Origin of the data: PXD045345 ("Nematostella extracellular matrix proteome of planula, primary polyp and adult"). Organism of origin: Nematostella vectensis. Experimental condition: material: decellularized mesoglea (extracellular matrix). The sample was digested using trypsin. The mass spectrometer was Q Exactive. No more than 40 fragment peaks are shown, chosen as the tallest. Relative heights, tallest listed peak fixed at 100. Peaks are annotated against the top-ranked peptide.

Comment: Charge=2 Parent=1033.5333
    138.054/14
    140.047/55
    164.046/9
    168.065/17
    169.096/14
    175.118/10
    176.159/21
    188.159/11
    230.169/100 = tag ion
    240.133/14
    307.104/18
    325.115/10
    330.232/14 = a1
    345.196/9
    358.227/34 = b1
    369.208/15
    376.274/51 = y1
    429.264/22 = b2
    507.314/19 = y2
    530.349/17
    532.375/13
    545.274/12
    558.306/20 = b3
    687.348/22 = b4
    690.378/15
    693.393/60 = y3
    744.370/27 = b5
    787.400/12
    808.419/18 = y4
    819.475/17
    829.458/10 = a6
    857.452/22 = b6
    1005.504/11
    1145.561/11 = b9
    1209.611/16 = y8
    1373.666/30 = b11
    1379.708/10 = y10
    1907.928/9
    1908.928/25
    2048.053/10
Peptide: (+229.16)-QAEEGISSNIDWMK(+229.16)
How sure: 99%
Next best: n/a
Mods: a TMT 6/10/11-plex tag on the N-terminus and a TMT 6/10/11-plex tag on K14 | Molecular formula: C84[13C]8H146N20[15N]2O29S | Precursor error: -1.7 ppm | Matched intensity: 58% | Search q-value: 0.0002 | Order not shown by the fragments: S7-N9